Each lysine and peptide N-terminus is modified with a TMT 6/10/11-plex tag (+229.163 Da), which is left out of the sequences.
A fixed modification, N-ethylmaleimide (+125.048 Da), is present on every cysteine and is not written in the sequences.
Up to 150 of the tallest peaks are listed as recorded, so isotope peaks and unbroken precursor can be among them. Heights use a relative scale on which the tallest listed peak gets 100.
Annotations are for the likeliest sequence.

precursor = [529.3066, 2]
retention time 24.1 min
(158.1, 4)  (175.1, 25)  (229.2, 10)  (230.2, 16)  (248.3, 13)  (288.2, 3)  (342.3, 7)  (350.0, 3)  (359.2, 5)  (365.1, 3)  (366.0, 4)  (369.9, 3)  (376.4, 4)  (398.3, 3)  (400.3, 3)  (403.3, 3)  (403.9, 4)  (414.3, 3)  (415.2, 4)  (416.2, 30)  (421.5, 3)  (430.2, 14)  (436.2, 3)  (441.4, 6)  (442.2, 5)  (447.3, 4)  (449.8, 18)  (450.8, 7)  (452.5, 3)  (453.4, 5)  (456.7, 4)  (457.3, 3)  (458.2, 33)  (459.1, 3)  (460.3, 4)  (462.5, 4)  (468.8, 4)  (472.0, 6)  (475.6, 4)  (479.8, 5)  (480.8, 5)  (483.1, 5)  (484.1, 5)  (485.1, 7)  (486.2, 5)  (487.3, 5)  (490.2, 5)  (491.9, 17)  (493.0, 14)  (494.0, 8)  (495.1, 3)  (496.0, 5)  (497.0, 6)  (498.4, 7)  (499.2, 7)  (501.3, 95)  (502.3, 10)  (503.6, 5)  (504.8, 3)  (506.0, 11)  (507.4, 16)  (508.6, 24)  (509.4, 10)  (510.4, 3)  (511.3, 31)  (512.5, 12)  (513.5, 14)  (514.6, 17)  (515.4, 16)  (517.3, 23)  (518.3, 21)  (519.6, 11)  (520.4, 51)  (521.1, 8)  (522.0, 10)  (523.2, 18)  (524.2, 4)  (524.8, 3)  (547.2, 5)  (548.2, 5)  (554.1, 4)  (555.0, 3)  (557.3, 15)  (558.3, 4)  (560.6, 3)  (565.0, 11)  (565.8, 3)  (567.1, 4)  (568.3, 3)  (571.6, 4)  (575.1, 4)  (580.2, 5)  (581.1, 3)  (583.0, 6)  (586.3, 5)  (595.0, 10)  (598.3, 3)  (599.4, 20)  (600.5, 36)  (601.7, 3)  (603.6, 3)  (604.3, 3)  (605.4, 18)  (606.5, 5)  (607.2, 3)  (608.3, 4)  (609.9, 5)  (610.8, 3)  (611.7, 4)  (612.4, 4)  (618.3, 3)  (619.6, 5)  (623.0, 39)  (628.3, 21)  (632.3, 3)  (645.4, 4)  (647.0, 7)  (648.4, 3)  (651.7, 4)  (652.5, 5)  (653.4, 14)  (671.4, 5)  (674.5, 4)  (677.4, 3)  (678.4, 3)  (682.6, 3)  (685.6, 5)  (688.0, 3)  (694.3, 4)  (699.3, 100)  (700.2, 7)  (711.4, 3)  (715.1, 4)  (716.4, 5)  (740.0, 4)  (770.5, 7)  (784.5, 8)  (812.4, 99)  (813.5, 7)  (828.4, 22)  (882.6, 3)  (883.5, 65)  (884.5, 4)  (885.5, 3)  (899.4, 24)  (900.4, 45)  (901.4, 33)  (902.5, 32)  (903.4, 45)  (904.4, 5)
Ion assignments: 175.1 y1 | 359.2 y3 | 501.3 y5 | 458.2 b1 | 557.3 b2 | 628.3 b3 | 699.3 b4 | 812.4 b5 | 883.5 b6 | 158.1 y1-NH3 | 430.2 y4 or a1 | 600.5 y6 or a3 | 520.4 prec-H2O 2+ | 459.1 b1 13C | 502.3 y5 13C | 558.3 b2 13C | 700.2 b4 13C | 813.5 b5 13C | 884.5 b6 13C
Call: CVAALAR
Probability correct: 99%
Not ruled out: none
Calculated mass: 1056.5953 Da | Protein: Cytosolic acyl coenzyme A thioester hydrolase (Acot7, Q91V12) | Position in protein: 101-107 | Precursor neutral mass: 1056.599 Da

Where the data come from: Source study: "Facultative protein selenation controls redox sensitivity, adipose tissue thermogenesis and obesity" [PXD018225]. Origin (species): Mus musculus. Protease for the digest: trypsin. The spectra come from LTQ Orbitrap Velos, and fragmentation was by CID. Fragments were measured at unit resolution, so match them within 0.5 m/z.